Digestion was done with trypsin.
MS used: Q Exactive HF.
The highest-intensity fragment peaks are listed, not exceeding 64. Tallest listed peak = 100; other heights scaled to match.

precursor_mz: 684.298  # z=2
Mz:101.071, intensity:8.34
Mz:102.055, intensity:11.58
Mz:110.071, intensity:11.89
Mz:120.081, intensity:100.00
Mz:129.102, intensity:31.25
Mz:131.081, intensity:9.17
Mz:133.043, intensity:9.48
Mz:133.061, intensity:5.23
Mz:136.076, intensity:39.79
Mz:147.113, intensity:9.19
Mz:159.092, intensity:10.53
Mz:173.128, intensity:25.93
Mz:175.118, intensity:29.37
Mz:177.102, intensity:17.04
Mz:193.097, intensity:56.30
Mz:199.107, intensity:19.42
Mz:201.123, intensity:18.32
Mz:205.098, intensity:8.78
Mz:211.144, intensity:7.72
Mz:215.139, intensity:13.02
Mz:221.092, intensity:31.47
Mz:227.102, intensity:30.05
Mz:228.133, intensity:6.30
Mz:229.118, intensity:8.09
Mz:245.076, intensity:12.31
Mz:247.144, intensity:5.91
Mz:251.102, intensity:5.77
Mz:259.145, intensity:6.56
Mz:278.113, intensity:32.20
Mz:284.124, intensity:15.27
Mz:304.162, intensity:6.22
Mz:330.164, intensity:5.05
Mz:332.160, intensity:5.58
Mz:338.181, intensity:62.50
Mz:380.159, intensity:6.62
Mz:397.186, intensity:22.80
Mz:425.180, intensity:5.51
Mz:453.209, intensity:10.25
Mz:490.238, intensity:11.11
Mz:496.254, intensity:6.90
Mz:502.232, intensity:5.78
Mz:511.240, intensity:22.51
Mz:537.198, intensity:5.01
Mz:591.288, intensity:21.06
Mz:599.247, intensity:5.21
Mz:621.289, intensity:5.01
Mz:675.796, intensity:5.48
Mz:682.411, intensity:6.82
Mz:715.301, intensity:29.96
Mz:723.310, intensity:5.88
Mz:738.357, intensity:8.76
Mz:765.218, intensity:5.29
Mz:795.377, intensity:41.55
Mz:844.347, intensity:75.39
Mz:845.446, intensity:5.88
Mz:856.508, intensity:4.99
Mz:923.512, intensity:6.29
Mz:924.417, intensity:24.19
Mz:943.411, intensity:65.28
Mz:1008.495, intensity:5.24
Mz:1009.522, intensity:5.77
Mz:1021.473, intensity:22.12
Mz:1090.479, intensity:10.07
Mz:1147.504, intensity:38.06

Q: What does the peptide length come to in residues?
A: Peptide length = 11 residues.

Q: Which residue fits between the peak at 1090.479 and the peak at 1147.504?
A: The spacing of 57.025 matches glycine (G), whose residue mass is 57.021.

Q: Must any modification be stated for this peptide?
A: None.

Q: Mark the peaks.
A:
y1	175.118
y2	338.181
y3	453.209
y5	715.301
y6	844.347
y7	943.411
y8	1090.479
y9	1147.504
b2	221.092
b3	278.113
b4	425.180
a2	193.097
a4	397.186
internal GF-CO	177.102
internal VE-CO	201.123
internal GF	205.098
internal VE	229.118
internal FV	247.144
internal GFV	304.162
imm. E	102.055
imm. F	120.081
imm. Y	136.076

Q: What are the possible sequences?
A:
  GYGFVEFDDYR (very high, 99%)

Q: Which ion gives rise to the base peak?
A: m/z 120.081 is labelled imm. F, which refers to the immonium ion of phenylalanine.

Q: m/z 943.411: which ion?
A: At m/z 943.411 the ion is y7, which denotes the last 7 residues (VEFDDYR), charge 1+.